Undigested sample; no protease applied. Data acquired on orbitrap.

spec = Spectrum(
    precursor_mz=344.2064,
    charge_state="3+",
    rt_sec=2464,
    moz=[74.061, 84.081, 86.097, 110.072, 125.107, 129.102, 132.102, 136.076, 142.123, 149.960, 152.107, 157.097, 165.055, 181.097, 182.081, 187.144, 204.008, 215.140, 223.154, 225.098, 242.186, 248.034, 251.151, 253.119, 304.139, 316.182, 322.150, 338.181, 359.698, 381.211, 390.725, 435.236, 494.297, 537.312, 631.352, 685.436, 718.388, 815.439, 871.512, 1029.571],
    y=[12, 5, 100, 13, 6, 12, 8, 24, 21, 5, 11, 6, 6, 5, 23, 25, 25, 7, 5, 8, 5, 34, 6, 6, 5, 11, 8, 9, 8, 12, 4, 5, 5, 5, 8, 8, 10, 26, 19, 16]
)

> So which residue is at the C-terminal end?
F (phenylalanine).

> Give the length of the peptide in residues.
It contains 9 residues.

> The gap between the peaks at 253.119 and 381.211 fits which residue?
The gap is 128.092, which matches lysine (K), residue mass 128.095.

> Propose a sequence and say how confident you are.
KALSHLKSF
Confidence: high, 99%

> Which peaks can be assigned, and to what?
84.081 = immonium K-NH3 | 86.097 = immonium L/I | 110.072 = immonium H | 253.119 = y2 | 316.182 = y5++ | 338.181 = internal-LSH | 359.698 = y6++ | 381.211 = y3 | 494.297 = y4 | 537.312 = b5 | 631.352 = y5 | 718.388 = y6

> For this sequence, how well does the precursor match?
Compared with the calculated m/z (344.2063), the error amounts to +0.2 ppm.